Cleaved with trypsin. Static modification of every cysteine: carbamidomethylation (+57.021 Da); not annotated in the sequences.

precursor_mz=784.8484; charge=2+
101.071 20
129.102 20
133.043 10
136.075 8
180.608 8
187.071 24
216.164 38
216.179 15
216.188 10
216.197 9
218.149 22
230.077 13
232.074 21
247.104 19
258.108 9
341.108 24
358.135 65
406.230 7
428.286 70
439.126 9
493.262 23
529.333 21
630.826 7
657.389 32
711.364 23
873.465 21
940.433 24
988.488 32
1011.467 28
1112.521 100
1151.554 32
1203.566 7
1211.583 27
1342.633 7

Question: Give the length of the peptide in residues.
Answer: 15 residues long.

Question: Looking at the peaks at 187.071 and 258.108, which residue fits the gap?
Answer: A difference of 71.037 is observed; it matches alanine (A), residue mass 71.037.

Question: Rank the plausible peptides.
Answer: GEACYDSEGATPLAK
ID confidence: 0.99

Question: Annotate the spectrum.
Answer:
129.10,y1-H2O
133.04,C(cam) immonium
136.08,Y immonium
187.07,b2
218.15,y2
258.11,b3
428.29,y4
439.13,int. CYD
529.33,y5
657.39,y7
873.47,y9
988.49,y10
1151.55,y11

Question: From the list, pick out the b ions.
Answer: b2 and b3.

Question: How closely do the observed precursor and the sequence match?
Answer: Against the calculated m/z of 784.8485, the error is -0.1 ppm.